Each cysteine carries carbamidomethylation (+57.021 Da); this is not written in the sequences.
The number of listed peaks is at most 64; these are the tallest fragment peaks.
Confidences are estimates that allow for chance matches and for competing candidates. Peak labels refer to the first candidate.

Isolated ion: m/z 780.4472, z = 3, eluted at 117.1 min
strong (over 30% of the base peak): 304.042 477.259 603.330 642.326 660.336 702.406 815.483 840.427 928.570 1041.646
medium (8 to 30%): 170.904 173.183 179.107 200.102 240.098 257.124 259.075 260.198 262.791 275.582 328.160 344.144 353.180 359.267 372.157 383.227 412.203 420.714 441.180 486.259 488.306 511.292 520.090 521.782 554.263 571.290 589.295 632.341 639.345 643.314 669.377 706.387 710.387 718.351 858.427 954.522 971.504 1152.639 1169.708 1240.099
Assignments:
internal AQ 200.102
internal QQ 257.124
b2-NH3 259.075
y2 260.198
internal AQQ 328.160
internal VDE 344.144
y3 359.267
b3-NH3 372.157
internal IAPT 383.227
y4 488.306
b5-H2O 571.290
b5 589.295
y5 603.330
a6 632.341
internal PTLAQQ 639.345
b6-H2O 642.326
b6-NH3 643.314
b6 660.336
y6 702.406
y7 815.483
b8-H2O 840.427
b8 858.427
y8 928.570
b9 971.504
y9 1041.646
y10 1169.708
Peptide call: QM(+15.99)LSIAPTLAQQLLLVDEVLK
Conf.: 99%
PTMs: oxidation on M2 | Molecular formula: C105H183N25O32S | Error: +0.7 ppm | Explained intensity: 62% | Organism: Toxoplasma gondii | Order not shown by the fragments: Q1-I5, P7-T8, A10-Q11, L20-K21

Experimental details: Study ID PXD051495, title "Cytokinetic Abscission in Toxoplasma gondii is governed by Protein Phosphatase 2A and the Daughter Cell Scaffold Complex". The sample was prepared from Toxoplasma gondii. Protein digestion was performed with trypsin. MS used: Q Exactive HF.